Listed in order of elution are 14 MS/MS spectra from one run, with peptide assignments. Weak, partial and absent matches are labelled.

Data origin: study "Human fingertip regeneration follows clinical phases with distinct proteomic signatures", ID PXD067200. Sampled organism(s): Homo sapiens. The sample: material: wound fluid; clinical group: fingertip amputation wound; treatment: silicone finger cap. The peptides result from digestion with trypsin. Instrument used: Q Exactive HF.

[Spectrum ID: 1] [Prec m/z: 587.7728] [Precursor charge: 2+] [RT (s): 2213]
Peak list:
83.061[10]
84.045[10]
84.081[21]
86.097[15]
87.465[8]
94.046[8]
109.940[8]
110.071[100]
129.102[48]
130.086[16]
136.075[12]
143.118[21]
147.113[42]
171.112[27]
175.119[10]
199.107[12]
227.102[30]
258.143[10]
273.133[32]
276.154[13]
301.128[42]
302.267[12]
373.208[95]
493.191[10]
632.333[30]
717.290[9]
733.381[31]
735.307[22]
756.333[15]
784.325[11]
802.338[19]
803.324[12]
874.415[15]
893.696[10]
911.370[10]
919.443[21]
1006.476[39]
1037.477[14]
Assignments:
147.113: y1 +K
276.154: y2 +E
373.208: y3 +P
874.415: y8
1037.477: y9 +Y
301.128: b2 +HY
802.338: b7
129.102: y1-H2O
130.086: y1-NH3
258.143: y2-H2O
784.325: b7-H2O
273.133: a2
199.107: int PE-CO
227.102: int PE
84.045: E-H2O immonium
84.081: K-NH3 immonium
110.071: H immonium
136.075: Y immonium
Sequence: HYEGS[Formyl]TVPEK
Certainty: low
Also possible: HYEGST[Formyl]VPEK, very low
The peaks do not settle the modification site.

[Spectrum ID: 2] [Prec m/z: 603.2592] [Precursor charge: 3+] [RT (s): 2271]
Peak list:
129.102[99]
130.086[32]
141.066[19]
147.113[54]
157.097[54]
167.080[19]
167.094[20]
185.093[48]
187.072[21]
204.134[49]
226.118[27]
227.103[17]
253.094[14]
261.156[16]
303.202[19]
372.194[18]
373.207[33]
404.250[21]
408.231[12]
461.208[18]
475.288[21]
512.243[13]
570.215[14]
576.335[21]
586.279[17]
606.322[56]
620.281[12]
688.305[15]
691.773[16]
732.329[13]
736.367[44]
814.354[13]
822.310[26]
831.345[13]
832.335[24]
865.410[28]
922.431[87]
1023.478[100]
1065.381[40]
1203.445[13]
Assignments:
147.113: y1 +K
261.156: y2 +N
408.231: y3 +F
606.322: y5 +PT
372.194: y6++ +H
688.305: y11++
570.215: b5
822.310: b7 +HD
1065.381: b9 +QD
831.345: b14++
129.102: y1-H2O
130.086: y1-NH3
691.773: b12-H2O++
Sequence: [Formyl]-TDTSHHDQDHPTFNK
Certainty: medium
Also possible: TDTS[Formyl]HHDQDHPTFNK, very low
The peaks do not settle the modification site.

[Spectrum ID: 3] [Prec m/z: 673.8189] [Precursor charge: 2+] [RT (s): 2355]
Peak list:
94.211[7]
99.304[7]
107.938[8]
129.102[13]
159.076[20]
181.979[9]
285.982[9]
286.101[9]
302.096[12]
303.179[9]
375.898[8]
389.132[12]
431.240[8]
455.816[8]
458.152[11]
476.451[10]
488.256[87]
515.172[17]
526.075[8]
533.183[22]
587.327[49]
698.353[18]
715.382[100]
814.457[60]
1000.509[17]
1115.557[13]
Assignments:
303.179: y2 +QR
431.240: y3 +Q
488.256: y4 +G
587.327: y5 +V
715.382: y6 +Q
814.457: y7 +V
1000.509: y8 +E[Carbamidomethyl]
1115.557: y9 +D
533.183: b5
698.353: y6-NH3
515.172: b5-H2O
302.096: int DE[Carbamidomethyl]
389.132: int SDE[Carbamidomethyl]
Sequence: SGSDE[Carbamidomethyl]VQVGQQR
Certainty: medium

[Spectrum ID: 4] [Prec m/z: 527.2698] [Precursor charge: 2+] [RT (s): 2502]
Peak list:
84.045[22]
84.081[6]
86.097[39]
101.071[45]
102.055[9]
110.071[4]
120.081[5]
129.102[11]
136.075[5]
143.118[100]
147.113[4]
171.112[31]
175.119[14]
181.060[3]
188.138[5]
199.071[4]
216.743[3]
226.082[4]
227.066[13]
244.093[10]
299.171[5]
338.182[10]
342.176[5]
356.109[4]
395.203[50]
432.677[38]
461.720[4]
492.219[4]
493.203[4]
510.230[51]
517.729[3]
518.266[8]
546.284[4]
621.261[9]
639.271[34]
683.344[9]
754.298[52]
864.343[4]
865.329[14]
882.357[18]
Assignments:
546.284: y4
683.344: y5 +H
342.176: y5++
461.720: b8++
102.055: a1
518.266: parent-H2O++
84.045: E-H2O immonium
86.097: L/I immonium
110.071: H immonium
Sequence: EGAIHREEL
Certainty: low

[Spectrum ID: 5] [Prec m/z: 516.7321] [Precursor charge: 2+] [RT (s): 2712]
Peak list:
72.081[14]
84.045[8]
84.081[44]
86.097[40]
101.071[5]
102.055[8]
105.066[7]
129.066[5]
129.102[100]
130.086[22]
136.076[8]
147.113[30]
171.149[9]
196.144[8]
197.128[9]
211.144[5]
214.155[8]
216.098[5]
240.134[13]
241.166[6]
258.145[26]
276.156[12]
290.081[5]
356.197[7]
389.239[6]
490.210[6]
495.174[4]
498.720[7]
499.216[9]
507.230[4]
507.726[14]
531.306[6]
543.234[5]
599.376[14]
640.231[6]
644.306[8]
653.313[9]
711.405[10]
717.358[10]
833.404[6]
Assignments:
147.113: y1 +K
276.156: y2 +E
356.197: b3 +QIN
495.174: b4 +D[Cation:Al]
129.102: y1-H2O
130.086: y1-NH3
258.145: y2-H2O
640.231: b5-H2O
101.071: a1
214.155: a2
507.726: parent-H2O++
72.081: V immonium
84.045: E-H2O immonium
84.081: K-NH3 immonium
86.097: L/I immonium
102.055: E immonium
136.076: Y immonium
Sequence: QINDYVEK with an aluminium ion in place of three protons (+23.958 Da); the site is not settled
Certainty: fairly high

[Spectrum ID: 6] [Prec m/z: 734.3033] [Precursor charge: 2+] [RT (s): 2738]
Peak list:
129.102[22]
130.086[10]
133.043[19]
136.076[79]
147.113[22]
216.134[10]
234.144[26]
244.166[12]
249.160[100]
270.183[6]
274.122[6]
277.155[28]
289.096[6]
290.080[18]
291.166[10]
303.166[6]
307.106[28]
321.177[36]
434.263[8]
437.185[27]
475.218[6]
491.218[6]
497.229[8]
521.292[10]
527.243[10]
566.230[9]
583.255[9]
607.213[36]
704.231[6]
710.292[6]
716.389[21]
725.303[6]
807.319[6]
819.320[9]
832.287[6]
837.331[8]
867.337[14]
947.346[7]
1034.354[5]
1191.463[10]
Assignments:
147.113: y1 +K
234.144: y2 +S
321.177: y3 +S
434.263: y4 +I
521.292: y5 +S
1191.463: y10
277.155: b2 +YI
437.185: b3 +C[Carbamidomethyl]
704.231: b5 +E[Cation:Al]N
832.287: b6 +Q
1034.354: b8 +DS
129.102: y1-H2O
130.086: y1-NH3
216.134: y2-H2O
303.166: y3-H2O
249.160: a2
725.303: parent-H2O++
274.122: int IC[Carbamidomethyl]
133.043: C(cam) immonium
136.076: Y immonium
Sequence: YIC[Carbamidomethyl]ENQDSISSK with an aluminium ion in place of three protons (+23.958 Da) (unlocalised)
Certainty: fairly high

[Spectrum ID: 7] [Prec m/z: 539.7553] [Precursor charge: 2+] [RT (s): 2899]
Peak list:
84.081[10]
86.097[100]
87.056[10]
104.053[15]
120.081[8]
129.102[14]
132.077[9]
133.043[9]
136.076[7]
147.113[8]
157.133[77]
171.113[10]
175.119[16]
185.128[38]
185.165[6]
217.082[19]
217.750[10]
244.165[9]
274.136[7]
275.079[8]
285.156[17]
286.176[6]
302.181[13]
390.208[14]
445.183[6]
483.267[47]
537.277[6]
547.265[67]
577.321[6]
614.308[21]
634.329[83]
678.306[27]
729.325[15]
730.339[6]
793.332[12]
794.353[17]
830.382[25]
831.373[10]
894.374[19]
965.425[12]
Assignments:
175.119: y1 +R
547.265: y4 +PQM[Oxidation]
274.136: y4++
678.306: y5 +M
793.332: y6 +D
894.374: y7 +T
185.128: b2 +AL
286.176: b3 +T
483.267: y4-CH4SO
614.308: y5-CH4SO
830.382: y7-CH4SO
157.133: a2
217.082: int TD
86.097: L/I immonium
104.053: M immonium
Sequence: ALTDMPQM[Oxidation]R
Certainty: medium

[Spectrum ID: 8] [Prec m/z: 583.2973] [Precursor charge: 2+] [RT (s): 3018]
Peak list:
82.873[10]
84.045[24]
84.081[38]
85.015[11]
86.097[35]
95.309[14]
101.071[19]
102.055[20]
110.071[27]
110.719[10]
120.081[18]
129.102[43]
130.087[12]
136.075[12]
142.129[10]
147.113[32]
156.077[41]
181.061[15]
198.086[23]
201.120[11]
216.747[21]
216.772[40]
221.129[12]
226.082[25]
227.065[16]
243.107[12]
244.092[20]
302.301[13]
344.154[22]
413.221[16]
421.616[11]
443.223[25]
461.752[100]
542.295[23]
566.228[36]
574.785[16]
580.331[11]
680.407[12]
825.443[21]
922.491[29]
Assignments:
156.077: y1 +H
243.107: y2 +S
344.154: y3 +T
443.223: y4 +V
542.295: y5 +V
825.443: y8 +PSV
413.221: y8++
922.491: y9 +P
461.752: y9++
244.092: b2 +QD
226.082: b2-H2O
227.065: b2-NH3
101.071: a1
574.785: parent-NH3++
84.045: Q-NH3 immonium
110.071: H immonium
Sequence: QDPPSVVVTSH
Certainty: high

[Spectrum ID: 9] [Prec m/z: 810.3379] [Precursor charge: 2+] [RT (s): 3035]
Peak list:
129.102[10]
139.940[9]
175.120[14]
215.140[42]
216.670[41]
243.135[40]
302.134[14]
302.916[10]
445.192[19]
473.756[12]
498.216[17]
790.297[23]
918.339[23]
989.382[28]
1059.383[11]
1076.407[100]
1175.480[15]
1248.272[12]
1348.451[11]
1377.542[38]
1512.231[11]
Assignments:
175.120: y1 +R
498.216: y3 +YC[Carbamidomethyl]
790.297: y5 +M[Dioxidation]E
918.339: y6 +Q
989.382: y7 +A
1076.407: y8 +S
1175.480: y9 +V
1377.542: y11 +SD
243.135: b2 +LE
445.192: b4 +SD
1059.383: y8-NH3
215.140: a2
302.134: int SDV
Sequence: LESDVSAQM[Dioxidation]EYC[Carbamidomethyl]R
Certainty: fairly high

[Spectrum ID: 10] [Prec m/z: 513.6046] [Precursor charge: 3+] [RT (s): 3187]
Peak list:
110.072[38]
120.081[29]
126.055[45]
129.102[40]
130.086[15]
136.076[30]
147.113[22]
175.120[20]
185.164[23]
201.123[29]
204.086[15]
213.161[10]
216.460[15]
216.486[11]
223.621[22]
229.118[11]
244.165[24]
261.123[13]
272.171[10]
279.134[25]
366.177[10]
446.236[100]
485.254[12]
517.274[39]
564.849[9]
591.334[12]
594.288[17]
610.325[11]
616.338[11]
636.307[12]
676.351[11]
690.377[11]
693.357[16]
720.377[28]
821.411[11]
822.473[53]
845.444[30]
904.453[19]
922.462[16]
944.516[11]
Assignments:
175.120: y1 +R
446.236: y4 +PSS
223.621: y4++
517.274: y5 +A
616.338: y6 +V
845.444: y9 +GAT
944.516: y10 +V
229.118: b2 +VE
594.288: b5 +DLH
693.357: b6 +V
821.411: b8 +GA
922.462: b9 +T
904.453: b9-H2O
201.123: a2
366.177: int DLH
110.072: H immonium
Sequence: VEDLHVGATVAPSSR at M+1
Certainty: high

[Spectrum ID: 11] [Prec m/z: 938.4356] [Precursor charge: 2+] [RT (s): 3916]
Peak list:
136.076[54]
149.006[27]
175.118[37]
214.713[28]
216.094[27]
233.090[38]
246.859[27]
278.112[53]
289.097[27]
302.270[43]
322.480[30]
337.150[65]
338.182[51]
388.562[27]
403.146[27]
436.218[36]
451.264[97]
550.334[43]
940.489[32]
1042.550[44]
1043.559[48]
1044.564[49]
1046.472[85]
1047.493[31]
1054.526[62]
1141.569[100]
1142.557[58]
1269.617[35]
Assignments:
175.118: y1 +R
338.182: y2 +Y
451.264: y3 +L
550.334: y4 +V
940.489: y7 +N[Deamidated]QF
1054.526: y8 +N
1141.569: y9 +S
1269.617: y10 +Q
278.112: b2 +YN
337.150: a3
136.076: Y immonium
Sequence: YNSQNQSNN[Deamidated]QFVLYR
Certainty: medium
Also possible: YNSQNQSNNQ[Deamidated]FVLYR, very low
The peaks do not settle the modification site.

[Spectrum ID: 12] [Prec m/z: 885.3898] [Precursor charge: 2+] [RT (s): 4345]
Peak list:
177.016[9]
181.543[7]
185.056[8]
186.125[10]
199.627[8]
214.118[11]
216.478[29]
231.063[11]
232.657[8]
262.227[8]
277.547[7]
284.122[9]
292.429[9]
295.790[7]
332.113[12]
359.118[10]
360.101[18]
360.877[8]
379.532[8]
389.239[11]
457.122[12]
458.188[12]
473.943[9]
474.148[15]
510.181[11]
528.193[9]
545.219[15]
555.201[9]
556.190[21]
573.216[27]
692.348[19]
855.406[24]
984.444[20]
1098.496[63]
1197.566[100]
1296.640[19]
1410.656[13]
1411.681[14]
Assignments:
389.239: y3 +LEK
692.348: y6 +SSE
855.406: y7 +Y
984.444: y8 +E
1098.496: y9 +N
1197.566: y10 +V
1296.640: y11 +V
1410.656: y12 +N
231.063: b2 +DN[Deamidated]
360.101: b3 +E
474.148: b4 +N
573.216: b5 +V
457.122: b4-NH3
555.201: b5-H2O
556.190: b5-NH3
332.113: a3
545.219: a5
186.125: int NV-CO
214.118: int NV
359.118: int N[Deamidated]EN
458.188: int N[Deamidated]ENV
Sequence: DN[Deamidated]ENVVNEYSSELEK
Certainty: fairly high

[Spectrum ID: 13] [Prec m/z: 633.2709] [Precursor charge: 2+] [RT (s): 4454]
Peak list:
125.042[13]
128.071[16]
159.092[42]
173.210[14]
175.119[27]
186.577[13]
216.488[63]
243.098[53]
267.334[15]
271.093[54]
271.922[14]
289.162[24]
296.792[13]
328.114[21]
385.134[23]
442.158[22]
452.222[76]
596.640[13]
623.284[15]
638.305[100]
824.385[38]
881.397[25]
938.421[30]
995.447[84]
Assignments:
175.119: y1 +R
289.162: y2 +N
452.222: y3 +Y
638.305: y4 +W
824.385: y5 +W
881.397: y6 +G
938.421: y7 +G
995.447: y8 +G
271.093: b2 +[Delta:H(2)C(2)]-ED
328.114: b3 +G
385.134: b4 +G
442.158: b5 +G
128.071: a1
243.098: a2
159.092: W immonium
Sequence: [Delta:H(2)C(2)]-EDGGGWWYNR
Certainty: fairly high

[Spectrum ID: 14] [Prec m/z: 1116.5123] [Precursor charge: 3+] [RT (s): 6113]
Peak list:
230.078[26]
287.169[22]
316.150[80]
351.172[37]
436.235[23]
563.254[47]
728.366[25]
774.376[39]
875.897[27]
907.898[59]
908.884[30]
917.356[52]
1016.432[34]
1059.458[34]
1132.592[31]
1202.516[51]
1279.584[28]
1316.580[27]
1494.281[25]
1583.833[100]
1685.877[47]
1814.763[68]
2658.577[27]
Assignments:
351.172: y3 +GM[Oxidation]K
563.254: y5 +PN[Deamidated]
917.356: y8 +GC[Carbamidomethyl]H
1016.432: y9 +V
1202.516: y10 +W
1814.763: y16
907.898: y16++
316.150: b3 +SLD
875.897: y16-CH4SO++
774.376: b7-NH3
230.078: int DN
Sequence: SLDFNTLVDNISVDPETGDLWVGC[Carbamidomethyl]HPN[Deamidated]GM[Oxidation]K
Certainty: low